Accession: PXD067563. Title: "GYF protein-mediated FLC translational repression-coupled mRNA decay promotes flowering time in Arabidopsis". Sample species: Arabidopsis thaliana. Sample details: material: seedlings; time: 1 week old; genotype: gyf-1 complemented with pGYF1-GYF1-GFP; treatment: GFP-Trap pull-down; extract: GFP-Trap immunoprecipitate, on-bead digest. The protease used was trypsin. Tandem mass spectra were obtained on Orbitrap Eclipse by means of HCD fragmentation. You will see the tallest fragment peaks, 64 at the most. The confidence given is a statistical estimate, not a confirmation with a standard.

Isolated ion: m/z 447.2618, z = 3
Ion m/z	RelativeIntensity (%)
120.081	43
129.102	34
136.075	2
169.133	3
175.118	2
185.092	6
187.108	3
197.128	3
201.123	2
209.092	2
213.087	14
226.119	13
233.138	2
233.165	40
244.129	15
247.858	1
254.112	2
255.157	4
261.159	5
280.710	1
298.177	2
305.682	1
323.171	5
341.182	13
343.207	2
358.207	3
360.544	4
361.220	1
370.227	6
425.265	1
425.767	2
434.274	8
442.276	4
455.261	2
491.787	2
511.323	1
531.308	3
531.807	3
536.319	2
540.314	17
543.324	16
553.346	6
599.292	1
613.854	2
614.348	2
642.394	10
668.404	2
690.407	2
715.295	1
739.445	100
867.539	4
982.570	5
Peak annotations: Imm-F at 120.081 | PV-CO internal at 169.133 | PD-CO internal at 185.092 | y_2+ at 187.108 | PV internal at 197.128 | VT internal at 201.123 | PD internal at 213.087 | a_2+ at 233.165 | DK internal at 244.129 | b_2+ at 261.159 | PVT internal at 298.177 | b_6-NH3++ at 341.182 | y_3+ at 343.207 | y_10+++ at 360.544 | y_7-H2O++ at 361.220 | y_7++ at 370.227 | y_8-H2O++ at 425.265 | y_8++ at 434.274 | y_4+ at 442.276 | y_9++ at 491.787 | y_10-H2O++ at 531.308 | y_10-H2O++ isotope at 531.807 | y_10++ at 540.314 | y_5+ at 543.324 | PVTVR internal at 553.346 | y_6+ at 642.394 | y_7+ at 739.445 | y_8+ at 867.539 | y_9+ at 982.570
First choice: IFPDKPVTVRPA
Assignment confidence: 99%
Chemical formula: C63H102N16O16; Monoisotopic mass: 1338.7660 Da; Mass error: -1.8 ppm; Share of listed intensity explained: 79%; Cleavages seen: 9 of 11; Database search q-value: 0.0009; From protein: Large ribosomal subunit protein uL16c (rpl16, P56793); Protein positions: 68-79; Protein's organism: Arabidopsis thaliana; Precursor neutral mass: 1338.764 Da; Termini: one end was not made by the enzyme; Order not fixed by the main ion series: I1-F2, P11-A12